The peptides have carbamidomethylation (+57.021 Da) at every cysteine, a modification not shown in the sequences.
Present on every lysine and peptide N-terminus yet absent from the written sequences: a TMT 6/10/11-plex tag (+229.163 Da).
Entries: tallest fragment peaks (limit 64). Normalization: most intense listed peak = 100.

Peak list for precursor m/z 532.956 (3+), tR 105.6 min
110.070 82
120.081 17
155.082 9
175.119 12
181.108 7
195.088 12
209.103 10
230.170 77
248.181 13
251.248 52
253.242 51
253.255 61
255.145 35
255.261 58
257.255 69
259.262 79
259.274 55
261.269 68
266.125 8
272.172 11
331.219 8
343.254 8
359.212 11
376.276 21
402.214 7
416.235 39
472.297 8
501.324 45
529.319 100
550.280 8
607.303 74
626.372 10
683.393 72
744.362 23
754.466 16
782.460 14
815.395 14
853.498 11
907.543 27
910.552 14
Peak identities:
y1+: 175.119
y2+: 272.172
y4+: 550.280
y5+: 607.303
y6+: 744.362
y7+: 815.395
b1+: 359.212
b2+: 416.235
b3+: 529.319
b4+: 626.372
b5+: 683.393
b6+: 782.460
b7+: 853.498
y2-NH3+: 255.145
y3-NH3+: 402.214
a1+: 331.219
a3+: 501.324
a6+: 754.466
internal PG: 155.082
internal AH-CO: 181.108
internal HG: 195.088
internal AH: 209.103
internal AHG: 266.125
H immonium: 110.070
F immonium: 120.081
cleaved tag: 230.170
Leading candidate: EGLPGVAHGMFPR (99%)
Elemental formula: C69[13C]4H114N19[15N]O18S; Calculated mass: 1595.8445 Da; Explained intensity: 56%; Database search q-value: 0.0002; Taxon: Mytilus galloprovincialis; Measured neutral mass: 1595.846 Da; Stretches of unproven order: M10-F11

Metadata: Sample origin: Mytilus galloprovincialis. Experimental condition: material: oocytes; multiplexed conditions: seawater control, DMSO 1.5 M, ethylene glycol 1.5 M, each cryoprotectant with flash freezing or monitored slow freezing; fraction: 6. The peptides result from digestion with trypsin. Spectrometer: LTQ Orbitrap Elite.